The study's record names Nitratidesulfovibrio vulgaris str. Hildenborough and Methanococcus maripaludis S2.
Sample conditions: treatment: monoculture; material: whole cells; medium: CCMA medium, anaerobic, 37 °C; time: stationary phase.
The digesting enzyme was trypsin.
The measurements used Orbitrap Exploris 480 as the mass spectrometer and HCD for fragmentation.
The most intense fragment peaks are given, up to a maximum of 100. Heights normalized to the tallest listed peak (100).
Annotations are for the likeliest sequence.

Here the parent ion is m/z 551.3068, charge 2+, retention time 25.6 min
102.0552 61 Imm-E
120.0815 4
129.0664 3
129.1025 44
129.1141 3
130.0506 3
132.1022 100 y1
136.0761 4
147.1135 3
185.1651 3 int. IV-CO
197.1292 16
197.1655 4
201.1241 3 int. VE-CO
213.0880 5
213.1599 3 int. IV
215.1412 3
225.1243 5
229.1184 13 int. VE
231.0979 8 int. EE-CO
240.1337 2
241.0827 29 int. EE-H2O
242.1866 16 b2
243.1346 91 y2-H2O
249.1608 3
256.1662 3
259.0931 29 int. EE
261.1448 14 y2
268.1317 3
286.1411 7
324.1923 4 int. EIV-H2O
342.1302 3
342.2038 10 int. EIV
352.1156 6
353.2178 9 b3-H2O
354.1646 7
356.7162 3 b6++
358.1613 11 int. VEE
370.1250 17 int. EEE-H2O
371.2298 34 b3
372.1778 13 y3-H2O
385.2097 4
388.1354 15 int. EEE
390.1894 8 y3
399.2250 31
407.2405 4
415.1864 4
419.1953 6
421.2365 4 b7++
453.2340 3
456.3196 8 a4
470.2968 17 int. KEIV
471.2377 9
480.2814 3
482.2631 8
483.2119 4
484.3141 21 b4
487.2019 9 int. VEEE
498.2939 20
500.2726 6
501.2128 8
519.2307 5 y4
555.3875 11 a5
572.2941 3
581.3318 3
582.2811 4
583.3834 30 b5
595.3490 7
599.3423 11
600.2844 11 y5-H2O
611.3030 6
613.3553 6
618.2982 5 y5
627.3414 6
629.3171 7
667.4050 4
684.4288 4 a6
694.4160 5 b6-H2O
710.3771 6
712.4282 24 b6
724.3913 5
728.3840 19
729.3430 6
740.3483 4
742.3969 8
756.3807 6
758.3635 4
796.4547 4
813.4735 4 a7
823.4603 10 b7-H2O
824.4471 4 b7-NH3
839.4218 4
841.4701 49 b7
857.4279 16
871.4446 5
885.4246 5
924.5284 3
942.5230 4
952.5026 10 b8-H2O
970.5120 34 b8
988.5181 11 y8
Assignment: IKEIVEEEL [99%]
Elemental formula: C49H84N10O18
Theoretical neutral mass: 1100.5965 Da
Mass error: +2.3 ppm
Intensity explained: 66%
Cleavages seen: 8 of 8
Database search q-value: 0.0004
Protein: Phosphoserine phosphatase (MMP0542, Q6LZT1)
Species: Methanococcus maripaludis
Observed mass: 1100.599 Da
Residues the ladder does not order: none